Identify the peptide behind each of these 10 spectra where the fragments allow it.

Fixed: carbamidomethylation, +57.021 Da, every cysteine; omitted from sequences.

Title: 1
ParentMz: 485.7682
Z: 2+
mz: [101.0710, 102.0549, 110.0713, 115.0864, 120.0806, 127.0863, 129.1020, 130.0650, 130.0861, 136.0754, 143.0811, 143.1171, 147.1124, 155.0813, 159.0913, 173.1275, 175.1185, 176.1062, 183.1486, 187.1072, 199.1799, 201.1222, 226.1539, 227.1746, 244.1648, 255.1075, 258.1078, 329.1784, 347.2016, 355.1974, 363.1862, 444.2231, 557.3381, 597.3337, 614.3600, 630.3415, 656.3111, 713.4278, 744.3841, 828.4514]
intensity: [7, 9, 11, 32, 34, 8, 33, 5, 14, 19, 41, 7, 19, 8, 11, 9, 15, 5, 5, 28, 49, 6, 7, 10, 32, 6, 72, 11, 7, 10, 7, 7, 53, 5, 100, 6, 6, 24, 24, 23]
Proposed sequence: AADVGPLATR [99%]
Chemical formula: C41H71N13O14
Fragment matches: 115.0864 -> a_2; 127.0863 -> int. GP-CO; 143.0811 -> b_2; 155.0813 -> int. GP; 175.1185 -> y_1; 258.1078 -> b_3; 347.2016 -> y_3; 557.3381 -> y_5; 597.3337 -> y_6-NH3; 614.3600 -> y_6; 713.4278 -> y_7; 828.4514 -> y_8

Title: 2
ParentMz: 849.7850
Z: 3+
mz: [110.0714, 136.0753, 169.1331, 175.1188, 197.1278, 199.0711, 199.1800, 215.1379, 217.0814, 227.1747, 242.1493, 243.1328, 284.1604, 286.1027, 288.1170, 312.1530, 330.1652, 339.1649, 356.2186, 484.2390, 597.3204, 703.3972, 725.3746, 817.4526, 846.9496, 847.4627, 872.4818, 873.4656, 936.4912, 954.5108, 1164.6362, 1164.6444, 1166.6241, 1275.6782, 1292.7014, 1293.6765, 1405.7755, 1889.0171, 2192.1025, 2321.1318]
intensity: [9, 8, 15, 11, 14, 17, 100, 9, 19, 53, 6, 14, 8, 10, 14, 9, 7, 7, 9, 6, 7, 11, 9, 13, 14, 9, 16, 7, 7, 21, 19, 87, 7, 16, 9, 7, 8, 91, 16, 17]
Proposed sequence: no confident match

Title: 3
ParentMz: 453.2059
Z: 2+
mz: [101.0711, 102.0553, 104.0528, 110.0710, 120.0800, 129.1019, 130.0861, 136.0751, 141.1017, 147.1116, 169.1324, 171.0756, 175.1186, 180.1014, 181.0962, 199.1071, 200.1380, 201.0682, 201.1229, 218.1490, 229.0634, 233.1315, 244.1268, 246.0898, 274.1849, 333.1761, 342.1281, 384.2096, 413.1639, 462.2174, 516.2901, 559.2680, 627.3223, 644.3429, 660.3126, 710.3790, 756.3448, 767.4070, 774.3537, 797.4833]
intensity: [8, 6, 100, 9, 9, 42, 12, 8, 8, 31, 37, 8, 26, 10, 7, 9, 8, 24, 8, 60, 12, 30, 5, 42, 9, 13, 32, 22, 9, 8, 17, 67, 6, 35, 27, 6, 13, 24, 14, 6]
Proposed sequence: unassigned

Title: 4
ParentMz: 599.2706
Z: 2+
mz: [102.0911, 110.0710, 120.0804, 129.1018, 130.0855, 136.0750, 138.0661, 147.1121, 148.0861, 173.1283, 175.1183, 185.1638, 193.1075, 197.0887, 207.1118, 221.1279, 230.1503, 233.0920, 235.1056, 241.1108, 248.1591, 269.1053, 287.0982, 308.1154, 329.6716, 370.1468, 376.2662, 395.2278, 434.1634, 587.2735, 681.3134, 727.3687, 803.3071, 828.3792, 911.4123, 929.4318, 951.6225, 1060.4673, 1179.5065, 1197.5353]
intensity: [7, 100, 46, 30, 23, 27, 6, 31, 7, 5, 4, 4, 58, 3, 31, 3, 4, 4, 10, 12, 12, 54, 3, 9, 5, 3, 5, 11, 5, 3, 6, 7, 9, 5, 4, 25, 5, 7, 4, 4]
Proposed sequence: HMTFGNDFTK [99%]
Chemical formula: C53H76N14O16S
Fragment matches: 110.0710 -> Imm-H; 120.0804 -> Imm-F; 129.1018 -> y_1-H2O; 130.0855 -> y_1-NH3; 147.1121 -> y_1; 230.1503 -> y_2-H2O; 233.0920 -> int. MT; 241.1108 -> a_2; 248.1591 -> y_2; 269.1053 -> b_2; 287.0982 -> int. GND; 370.1468 -> b_3; 395.2278 -> y_3; 434.1634 -> int. FGND; 681.3134 -> y_6; 803.3071 -> b_7; 828.3792 -> y_7; 911.4123 -> y_8-H2O; 929.4318 -> y_8; 1060.4673 -> y_9; 1197.5353 -> precursor

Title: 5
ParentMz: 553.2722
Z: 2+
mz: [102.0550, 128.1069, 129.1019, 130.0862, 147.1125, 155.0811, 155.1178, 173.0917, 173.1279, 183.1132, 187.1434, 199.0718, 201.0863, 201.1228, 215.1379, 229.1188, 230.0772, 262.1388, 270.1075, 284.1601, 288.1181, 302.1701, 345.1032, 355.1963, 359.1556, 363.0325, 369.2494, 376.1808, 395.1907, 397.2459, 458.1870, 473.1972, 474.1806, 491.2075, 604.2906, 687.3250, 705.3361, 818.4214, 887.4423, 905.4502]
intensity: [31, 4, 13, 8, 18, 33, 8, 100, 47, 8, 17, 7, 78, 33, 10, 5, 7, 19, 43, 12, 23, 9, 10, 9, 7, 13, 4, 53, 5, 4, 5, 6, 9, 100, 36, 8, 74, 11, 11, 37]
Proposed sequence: AESITIN(deam)NDK [95%]
Chemical formula: C45H76N12O20
Fragment matches: 102.0550 -> Imm-E; 129.1019 -> y_1-H2O; 130.0862 -> y_1-NH3; 147.1125 -> y_1; 173.0917 -> a_2; 173.1279 -> int. SI-CO; 183.1132 -> int. SI-H2O; 187.1434 -> int. IT-CO; 201.0863 -> b_2; 201.1228 -> int. SI; 215.1379 -> int. IT; 229.1188 -> int. IN(deam); 230.0772 -> int. N(deam)N; 262.1388 -> y_2; 270.1075 -> b_3-H2O; 284.1601 -> int. SIT-H2O; 288.1181 -> b_3; 302.1701 -> int. SIT; 345.1032 -> int. N(deam)ND; 359.1556 -> y_3-NH3; 376.1808 -> y_3; 458.1870 -> int. IN(deam)ND; 473.1972 -> y_4-H2O; 474.1806 -> y_4-NH3; 491.2075 -> y_4; 604.2906 -> y_5; 687.3250 -> y_6-H2O; 705.3361 -> y_6; 818.4214 -> y_7; 887.4423 -> y_8-H2O; 905.4502 -> y_8

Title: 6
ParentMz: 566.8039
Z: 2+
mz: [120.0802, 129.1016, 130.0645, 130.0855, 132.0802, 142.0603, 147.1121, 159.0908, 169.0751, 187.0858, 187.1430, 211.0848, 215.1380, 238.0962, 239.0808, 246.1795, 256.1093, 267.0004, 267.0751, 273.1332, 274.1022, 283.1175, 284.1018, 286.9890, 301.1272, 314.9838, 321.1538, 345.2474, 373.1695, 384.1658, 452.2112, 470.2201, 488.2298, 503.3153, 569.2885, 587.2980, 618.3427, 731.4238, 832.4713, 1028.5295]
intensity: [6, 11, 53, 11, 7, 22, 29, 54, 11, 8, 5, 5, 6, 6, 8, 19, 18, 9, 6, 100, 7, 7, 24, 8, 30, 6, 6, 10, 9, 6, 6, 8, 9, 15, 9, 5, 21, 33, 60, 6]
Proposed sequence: NWTLDTGVVK [99%]
Chemical formula: C51H81N13O16
Fragment matches: 129.1016 -> y_1-H2O; 130.0855 -> y_1-NH3; 147.1121 -> y_1; 159.0908 -> Imm-W; 187.1430 -> int. TL-CO; 215.1380 -> int. TL; 246.1795 -> y_2; 273.1332 -> a_2; 274.1022 -> int. DTG; 283.1175 -> b_2-H2O; 284.1018 -> b_2-NH3; 301.1272 -> b_2; 345.2474 -> y_3; 373.1695 -> int. DTGV; 384.1658 -> b_3-H2O; 503.3153 -> y_5; 618.3427 -> y_6; 731.4238 -> y_7; 832.4713 -> y_8

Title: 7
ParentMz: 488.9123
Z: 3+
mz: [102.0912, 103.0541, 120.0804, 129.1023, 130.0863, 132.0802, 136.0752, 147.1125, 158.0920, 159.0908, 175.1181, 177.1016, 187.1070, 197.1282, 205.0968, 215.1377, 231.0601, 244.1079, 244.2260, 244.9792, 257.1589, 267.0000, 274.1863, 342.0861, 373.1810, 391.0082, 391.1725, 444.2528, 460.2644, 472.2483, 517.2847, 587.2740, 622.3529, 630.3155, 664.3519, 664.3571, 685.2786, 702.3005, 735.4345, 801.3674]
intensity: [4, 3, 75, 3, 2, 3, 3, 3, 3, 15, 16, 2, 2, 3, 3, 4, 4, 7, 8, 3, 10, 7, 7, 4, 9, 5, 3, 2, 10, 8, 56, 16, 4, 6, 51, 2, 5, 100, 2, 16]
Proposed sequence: unknown

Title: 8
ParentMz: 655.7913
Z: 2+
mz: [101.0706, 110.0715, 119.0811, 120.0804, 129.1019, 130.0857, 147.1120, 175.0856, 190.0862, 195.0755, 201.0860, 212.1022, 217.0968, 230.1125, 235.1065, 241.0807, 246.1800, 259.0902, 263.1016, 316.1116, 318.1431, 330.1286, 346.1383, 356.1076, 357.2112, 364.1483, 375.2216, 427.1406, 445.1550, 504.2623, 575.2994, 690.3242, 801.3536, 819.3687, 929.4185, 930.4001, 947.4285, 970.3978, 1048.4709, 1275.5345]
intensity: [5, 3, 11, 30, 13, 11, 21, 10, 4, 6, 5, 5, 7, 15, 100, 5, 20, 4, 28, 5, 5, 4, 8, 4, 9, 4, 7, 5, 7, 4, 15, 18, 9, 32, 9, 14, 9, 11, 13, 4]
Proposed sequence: unknown

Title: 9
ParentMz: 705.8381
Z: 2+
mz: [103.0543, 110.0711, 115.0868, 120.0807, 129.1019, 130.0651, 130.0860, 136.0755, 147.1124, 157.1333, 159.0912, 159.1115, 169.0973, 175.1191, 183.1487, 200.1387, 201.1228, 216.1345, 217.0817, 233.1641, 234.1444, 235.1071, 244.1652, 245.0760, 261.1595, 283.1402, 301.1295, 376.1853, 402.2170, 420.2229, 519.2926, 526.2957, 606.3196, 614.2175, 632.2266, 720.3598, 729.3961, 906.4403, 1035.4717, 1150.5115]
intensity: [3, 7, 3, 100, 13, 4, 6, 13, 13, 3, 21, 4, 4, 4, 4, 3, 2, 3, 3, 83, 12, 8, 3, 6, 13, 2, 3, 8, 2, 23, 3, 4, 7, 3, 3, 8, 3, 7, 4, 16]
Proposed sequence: no peptide assigned

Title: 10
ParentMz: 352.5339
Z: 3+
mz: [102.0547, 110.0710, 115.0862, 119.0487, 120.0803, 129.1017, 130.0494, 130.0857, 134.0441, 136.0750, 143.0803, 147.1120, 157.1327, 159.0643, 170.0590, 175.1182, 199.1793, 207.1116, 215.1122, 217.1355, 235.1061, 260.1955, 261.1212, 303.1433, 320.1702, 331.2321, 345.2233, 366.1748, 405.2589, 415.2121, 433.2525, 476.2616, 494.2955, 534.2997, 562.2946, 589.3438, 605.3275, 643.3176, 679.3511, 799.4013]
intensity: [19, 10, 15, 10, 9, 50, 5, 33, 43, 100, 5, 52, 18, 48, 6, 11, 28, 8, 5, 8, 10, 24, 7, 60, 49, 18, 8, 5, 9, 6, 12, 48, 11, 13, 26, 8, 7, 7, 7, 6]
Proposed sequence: YRVE(me)YALK [25%] / YR(me)VEYALK [10%]
Fragment matches under the best match: 129.1017 -> y_1-H2O; 130.0857 -> y_1-NH3; 136.0750 -> Imm-Y; 147.1120 -> y_1; 207.1116 -> int. YA-CO; 235.1061 -> int. YA; 260.1955 -> y_2; 303.1433 -> b_2-NH3; 320.1702 -> b_2; 331.2321 -> y_3; 494.2955 -> y_4; 534.2997 -> a_4; 562.2946 -> b_4

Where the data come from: Taxon: Saccharomycopsis capsularis. The study asks whether the conserved tRNA-Leu(CAG) gene of Saccharomycopsis yeasts causes CUG codons to be read as leucine as well as serine, particularly in meiosis and sporulation genes. This dataset holds shotgun proteomics of sporulating Saccharomycopsis capsularis strain CBS 5064 cultures, searched for CUG-site amino acid identity. The protease here was trypsin. The measurements were made on Q Exactive. Peaks come from MaxQuant's processed lists, in which most multiply charged fragments are given as 1+.